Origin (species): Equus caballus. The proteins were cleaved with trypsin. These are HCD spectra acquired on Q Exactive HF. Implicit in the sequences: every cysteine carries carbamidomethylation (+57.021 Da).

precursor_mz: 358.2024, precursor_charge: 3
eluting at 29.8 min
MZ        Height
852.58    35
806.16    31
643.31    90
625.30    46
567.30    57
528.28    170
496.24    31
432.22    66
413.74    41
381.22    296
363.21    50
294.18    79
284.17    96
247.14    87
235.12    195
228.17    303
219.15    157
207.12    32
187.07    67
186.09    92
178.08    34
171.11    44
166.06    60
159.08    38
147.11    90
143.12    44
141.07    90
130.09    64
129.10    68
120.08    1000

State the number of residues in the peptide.
Peptide length = 9 residues.

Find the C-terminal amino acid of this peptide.
The residue is lysine (K).

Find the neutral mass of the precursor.
The value is 1071.585 Da, the product of (m/z − 1.00728) and 3.

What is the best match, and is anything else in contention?
FVANIFPHK (confidence 0.99)

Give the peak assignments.
y1 = 147.11; y2 = 284.17; y3 = 381.22; y4 = 528.28; y7²⁺ = 413.74; b2 = 247.14; b4 = 432.22; y1-H2O = 129.10; y1-NH3 = 130.09; y3-H2O = 363.21; a2 = 219.15; VA-CO internal = 143.12; VA internal = 171.11; AN internal = 186.09; PH-CO internal = 207.12; PH internal = 235.12; imm F = 120.08

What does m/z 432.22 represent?
At m/z 432.22: b4, corresponding to the first 4 residues (FVAN), charge 1+.

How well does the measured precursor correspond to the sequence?
Computed m/z 358.2028, giving -1.1 ppm error.